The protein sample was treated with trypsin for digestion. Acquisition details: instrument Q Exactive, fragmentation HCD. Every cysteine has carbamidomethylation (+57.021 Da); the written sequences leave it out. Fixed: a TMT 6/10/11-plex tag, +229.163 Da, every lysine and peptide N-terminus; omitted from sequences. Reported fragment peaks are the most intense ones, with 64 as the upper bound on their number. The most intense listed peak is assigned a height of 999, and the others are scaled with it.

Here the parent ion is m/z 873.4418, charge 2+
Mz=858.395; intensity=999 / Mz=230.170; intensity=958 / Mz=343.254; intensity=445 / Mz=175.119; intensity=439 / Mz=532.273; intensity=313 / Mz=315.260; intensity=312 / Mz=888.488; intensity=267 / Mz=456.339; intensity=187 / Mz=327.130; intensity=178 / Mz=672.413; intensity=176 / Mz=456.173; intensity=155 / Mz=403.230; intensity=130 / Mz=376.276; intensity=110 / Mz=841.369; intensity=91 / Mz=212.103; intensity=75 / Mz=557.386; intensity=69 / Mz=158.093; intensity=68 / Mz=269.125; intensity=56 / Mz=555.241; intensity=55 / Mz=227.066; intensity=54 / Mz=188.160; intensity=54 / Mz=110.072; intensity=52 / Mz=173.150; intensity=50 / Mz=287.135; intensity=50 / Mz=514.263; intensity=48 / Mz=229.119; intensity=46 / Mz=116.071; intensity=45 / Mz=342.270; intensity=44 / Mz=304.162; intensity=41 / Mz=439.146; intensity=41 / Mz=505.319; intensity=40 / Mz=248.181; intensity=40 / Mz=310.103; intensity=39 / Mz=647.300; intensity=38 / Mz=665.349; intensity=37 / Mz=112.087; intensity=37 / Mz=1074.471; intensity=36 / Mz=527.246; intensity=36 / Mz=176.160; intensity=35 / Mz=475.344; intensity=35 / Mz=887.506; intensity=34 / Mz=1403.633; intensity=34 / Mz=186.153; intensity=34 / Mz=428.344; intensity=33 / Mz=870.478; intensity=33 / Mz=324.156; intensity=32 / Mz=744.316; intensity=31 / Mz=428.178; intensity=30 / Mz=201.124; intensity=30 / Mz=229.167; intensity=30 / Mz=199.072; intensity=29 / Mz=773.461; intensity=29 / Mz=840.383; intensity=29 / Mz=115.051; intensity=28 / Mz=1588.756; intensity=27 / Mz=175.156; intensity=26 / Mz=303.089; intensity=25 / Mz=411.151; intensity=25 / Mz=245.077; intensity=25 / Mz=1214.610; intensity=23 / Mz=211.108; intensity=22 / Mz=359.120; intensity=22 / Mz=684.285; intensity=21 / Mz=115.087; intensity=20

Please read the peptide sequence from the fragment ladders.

A precursor at m/z 873.4418 with charge 2+ means a neutral mass of 1744.869 Da.

y series from the C-terminal end, starting value H2O + H+ (19.018):
y1 175.119: +156.101 = R
y2 304.162: +129.043 = E
y3 403.230: +99.068 = V
y4 532.273: +129.043 = E
y5 647.300: +115.027 = D
y7 858.395: +211.095 = tentatively N + P, order unknown
y9 1074.471: +216.076 = tentatively D + T, or E + S, order unknown
y? 1403.633: +329.162 = unidentified residues
Remainder from the last y ion to MH+: 342.24 = L/I with the terminal +229.16

Reading the b ions from the N-terminus, with a proton (1.007) as the start:
b1 343.254: +342.247 = L/I with the terminal +229.16
b2 456.339: +113.085 = L/I
b3 557.386: +101.047 = T
b4 672.413: +115.027 = a mass that would fit D
b5 773.461: +101.048 = T
b6 888.488: +115.027 = D
b? 1214.610: +326.122 = a mass that would fit Y + Y

So far the sequence reads LLT[115.027 Da]TD[211.095 Da]DEVER, with masses in place of the unread parts. L is written for L/I.

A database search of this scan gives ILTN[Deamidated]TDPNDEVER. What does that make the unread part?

115.027: N[Deamidated], 115.027 by calculation
211.095: PN, 211.096 by calculation
Its calculated mass is 1744.868 Da, and the precursor gives 1744.869.

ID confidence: high
Fragment ions: 858.395 y7 | 230.170 intact tag | 343.254 b1 | 175.119 y1 | 532.273 y4 | 315.260 a1 | 888.488 b6 | 456.339 b2 | 327.130 internal-DPN | 672.413 b4 | 456.173 internal-PNDE | 403.230 y3 | 841.369 y7-NH3 | 212.103 internal-PN | 557.386 b3 | 158.093 y1-NH3 | 555.241 internal-PNDEV | 227.066 internal-DE-H2O | 287.135 y2-NH3 | 514.263 y4-H2O | 229.119 internal-EV | 304.162 y2 | 647.300 y5 | 112.087 immonium R-NH3 | 1074.471 y9 | 1403.633 y12 | 428.344 a2 | 870.478 b6-H2O | 744.316 y6-NH3 | 428.178 internal-TDPN | 201.124 internal-EV-CO | 773.461 b5 | 840.383 y7-H2O | 245.077 internal-DE | 1214.610 b9 | 211.108 internal-EV-H2O | 359.120 internal-NDE | 684.285 internal-PNDEVE